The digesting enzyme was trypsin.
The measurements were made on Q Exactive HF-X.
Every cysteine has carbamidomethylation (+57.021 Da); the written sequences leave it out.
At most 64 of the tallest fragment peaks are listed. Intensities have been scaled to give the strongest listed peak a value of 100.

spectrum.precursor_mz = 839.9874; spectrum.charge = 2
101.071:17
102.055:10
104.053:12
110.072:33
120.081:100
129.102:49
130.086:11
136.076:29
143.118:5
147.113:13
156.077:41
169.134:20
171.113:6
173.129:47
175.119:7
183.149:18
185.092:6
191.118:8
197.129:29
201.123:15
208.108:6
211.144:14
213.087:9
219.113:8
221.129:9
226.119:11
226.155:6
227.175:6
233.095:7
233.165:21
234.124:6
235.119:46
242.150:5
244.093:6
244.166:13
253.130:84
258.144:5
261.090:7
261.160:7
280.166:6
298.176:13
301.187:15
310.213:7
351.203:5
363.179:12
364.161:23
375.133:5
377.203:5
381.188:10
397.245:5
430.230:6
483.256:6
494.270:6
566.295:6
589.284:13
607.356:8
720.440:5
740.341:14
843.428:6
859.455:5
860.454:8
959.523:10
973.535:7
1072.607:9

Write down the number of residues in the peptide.
A total of 15 residues.

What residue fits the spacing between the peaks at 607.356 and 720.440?
They sit 113.084 apart, and that matches leucine or isoleucine (L/I) (residue mass 113.084).

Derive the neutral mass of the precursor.
From (m/z − 1.00728) × 2 we get 1677.960 Da.

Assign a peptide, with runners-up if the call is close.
{"VPLSANTYLLLIQPH": "90%"}

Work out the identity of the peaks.
101.071 is Q immonium; 110.072 is H immonium; 136.076 is Y immonium; 156.077 is y1; 169.134 is a2; 197.129 is b2; 235.119 is y2-H2O; 253.130 is y2; 280.166 is internal PLS-H2O; 298.176 is internal PLS; 310.213 is b3; 363.179 is y3-H2O; 364.161 is y3-NH3; 381.188 is y3; 397.245 is b4; 483.256 is internal PLSAN; 494.270 is y4; 607.356 is y5; 720.440 is y6; 959.523 is b9; 1072.607 is b10

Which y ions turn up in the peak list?
y1, y2, y3, y4, y5 and y6.

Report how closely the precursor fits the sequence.
The error is +8.8 ppm relative to the theoretical m/z of 839.9800.